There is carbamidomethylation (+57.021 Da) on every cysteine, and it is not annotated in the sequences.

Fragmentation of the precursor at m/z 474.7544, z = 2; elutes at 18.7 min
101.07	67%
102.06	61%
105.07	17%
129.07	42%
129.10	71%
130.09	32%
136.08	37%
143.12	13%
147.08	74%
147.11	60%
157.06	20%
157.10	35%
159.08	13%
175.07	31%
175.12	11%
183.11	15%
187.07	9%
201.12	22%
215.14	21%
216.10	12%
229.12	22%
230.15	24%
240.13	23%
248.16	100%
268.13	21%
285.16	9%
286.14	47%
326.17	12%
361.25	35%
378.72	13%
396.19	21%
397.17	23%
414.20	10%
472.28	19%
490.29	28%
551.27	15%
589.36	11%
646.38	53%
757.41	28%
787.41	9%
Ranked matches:
- SSQGVEITK [99%]
Calculated mass: 947.4924 Da; Bond coverage: 7 of 8; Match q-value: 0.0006; Order taken from the database: none
Peak annotations:
mz,ion
101.07,immonium Q
102.06,immonium E
129.10,y1-H2O+
130.09,y1-NH3+
147.08,a2+
147.11,y1+
157.06,b2-H2O+
157.10,GV internal
175.07,b2+
201.12,VE-CO internal
215.14,IT internal
216.10,SQ internal
229.12,VE internal
230.15,y2-H2O+
248.16,y2+
268.13,GVE-H2O internal
285.16,QGV internal
286.14,GVE internal
361.25,y3+
378.72,y7-H2O++
414.20,QGVE internal
472.28,y4-H2O+
490.29,y4+
589.36,y5+
646.38,y6+
757.41,y7-NH3+

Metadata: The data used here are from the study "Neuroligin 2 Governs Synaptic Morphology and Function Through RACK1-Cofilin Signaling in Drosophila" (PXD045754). In terms of species, the sample is from Drosophila melanogaster. Pull-down of protein complexes from Drosophila adult head lysates with GFP-Trap agarose or GST antibody plus Protein A/G agarose; trypsin digestion; LC-MS/MS on Q Exactive; searched against UniProt Drosophila proteins. Conditions of this sample: extract: affinity pull-down. Cleaved with trypsin. Fragmentation: HCD; instrument: Q Exactive.